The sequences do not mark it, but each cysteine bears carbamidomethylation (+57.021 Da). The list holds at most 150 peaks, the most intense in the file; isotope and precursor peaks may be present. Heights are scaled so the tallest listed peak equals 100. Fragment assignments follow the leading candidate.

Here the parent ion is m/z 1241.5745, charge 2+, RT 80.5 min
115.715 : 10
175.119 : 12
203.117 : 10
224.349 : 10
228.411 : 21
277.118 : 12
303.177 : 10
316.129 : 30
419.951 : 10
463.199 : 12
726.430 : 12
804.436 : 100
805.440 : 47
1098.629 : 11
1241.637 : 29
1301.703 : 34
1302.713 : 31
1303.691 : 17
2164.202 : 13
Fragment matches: 175.119 -> y1, 277.118 -> internal EF, 303.177 -> y2, 316.129 -> b2, 463.199 -> b3, 804.436 -> y6, 805.440 -> y6 iso1
Ranking: {"WEFEESEEDPVTSIPYQLQR": "90%"}
Elemental formula: C111H160N26O39 | Precursor error: +0.3 ppm | Explained intensity: 52% | Backbone bonds with an ion: 5 of 19 | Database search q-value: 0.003 | From protein: Ubiquitin carboxyl-terminal hydrolase 47 (USP47, Q96K76) | Residues: 219-238 | Taxon: Homo sapiens | Stretches of unproven order: W1-E2, E4-I14, P15-L18

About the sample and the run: Derived from Homo sapiens. Sample details: strain: VCaP; material: prostate cancer cell line. The protease used was trypsin. Instrument used: Q Exactive Plus. Fragmentation used: HCD.